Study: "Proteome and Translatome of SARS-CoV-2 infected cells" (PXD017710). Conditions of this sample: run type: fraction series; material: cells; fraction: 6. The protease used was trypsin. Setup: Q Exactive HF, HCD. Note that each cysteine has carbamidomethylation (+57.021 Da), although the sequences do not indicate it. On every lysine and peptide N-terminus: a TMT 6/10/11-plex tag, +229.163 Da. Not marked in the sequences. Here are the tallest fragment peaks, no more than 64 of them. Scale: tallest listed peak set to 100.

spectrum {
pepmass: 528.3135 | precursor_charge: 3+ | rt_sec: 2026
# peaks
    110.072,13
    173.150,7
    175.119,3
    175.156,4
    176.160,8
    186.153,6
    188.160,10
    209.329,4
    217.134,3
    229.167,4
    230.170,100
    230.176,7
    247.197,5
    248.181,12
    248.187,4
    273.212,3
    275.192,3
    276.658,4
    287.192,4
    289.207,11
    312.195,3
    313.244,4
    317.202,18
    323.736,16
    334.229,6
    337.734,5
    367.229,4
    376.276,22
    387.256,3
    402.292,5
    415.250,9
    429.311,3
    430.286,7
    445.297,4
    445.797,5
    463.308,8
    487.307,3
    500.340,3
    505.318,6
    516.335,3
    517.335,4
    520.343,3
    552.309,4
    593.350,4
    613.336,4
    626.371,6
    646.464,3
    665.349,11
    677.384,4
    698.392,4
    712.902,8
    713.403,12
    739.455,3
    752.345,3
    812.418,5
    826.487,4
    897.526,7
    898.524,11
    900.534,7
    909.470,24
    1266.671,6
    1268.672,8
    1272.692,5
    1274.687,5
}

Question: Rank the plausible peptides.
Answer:
  SKPFCEK [99%]

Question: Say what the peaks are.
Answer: 230.170 tag ion | 289.207 a1 | 317.202 b1 | 337.734 b2^2 | 376.276 y1 | 487.307 y2-18 | 505.318 y2 | 646.464 a2 | 665.349 y3 | 812.418 y4 | 909.470 y5

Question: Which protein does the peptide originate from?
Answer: Proteasome assembly chaperone 2 (PSMG2, Q969U7), residues 99 to 105.

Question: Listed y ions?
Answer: y1, y2, y3, y4 and y5.

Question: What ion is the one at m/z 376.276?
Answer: The peak at m/z 376.276 is the ion y1, which here means the last residue (K), charge 1+.

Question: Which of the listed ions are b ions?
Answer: b1 and b2.